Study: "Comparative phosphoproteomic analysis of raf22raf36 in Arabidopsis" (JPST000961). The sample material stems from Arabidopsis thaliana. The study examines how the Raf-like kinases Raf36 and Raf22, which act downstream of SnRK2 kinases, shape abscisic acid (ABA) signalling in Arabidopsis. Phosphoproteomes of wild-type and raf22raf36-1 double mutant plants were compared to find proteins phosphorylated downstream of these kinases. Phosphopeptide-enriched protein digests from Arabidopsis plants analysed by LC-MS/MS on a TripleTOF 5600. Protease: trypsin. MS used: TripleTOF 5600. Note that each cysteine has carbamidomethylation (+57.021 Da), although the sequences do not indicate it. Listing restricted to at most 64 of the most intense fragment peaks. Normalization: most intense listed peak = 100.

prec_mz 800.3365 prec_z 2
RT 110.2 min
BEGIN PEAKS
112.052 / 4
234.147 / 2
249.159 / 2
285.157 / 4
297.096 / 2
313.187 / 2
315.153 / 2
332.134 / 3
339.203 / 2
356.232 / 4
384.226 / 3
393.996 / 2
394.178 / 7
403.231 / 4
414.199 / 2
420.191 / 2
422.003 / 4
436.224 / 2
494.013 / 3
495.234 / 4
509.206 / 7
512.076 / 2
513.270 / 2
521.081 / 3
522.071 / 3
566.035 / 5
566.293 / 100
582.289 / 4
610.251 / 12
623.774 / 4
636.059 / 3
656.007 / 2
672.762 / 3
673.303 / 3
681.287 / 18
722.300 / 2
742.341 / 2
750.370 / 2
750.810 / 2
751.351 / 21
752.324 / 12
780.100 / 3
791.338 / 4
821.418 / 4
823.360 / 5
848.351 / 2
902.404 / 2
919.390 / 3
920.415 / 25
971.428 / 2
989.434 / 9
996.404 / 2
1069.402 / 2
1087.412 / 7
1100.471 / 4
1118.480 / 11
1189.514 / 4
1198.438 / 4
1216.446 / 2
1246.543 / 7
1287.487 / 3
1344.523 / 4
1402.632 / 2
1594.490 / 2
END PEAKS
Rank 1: VGVGAES[Phospho]PAAATDCSK
Confidence: 0.99
Calculated mass: 1598.6648 Da
Precursor mass error: -3.9 ppm
Matched intensity: 55%
Cleavages seen: 14 of 15
Order taken from the database: S15-K16
Fragment annotation: 920.415 y9, 751.351 prec-H3PO4 2+, 681.287 y6, 752.324 y7, 610.251 y5, 1118.480 y11-H3PO4, 989.434 y10-H3PO4, 509.206 y4, 1087.412 y10, 1246.543 y13-H3PO4, 394.178 y3, 823.360 y8, 623.774 y13-H3PO4 2+, 1198.438 y11-H2O, 821.418 b10-H3PO4, 356.232 a5, 582.289 b7-H3PO4, 791.338 prec-H2O 2+, 1344.523 y13, 1189.514 y12-H3PO4, 285.157 internal GVGA, 384.226 b5, 672.762 y13 2+, 1287.487 y12, 673.303 y14-H3PO4 2+, 919.390 b10, 722.300 y14 2+, 513.270 b6, 1216.446 y11, 902.404 y9-H2O, 234.147 y2, 750.370 b9-H3PO4, 1069.402 y10-H2O, 750.810 y15 2+, 848.351 b9, 1402.632 y15-H3PO4, 313.187 b4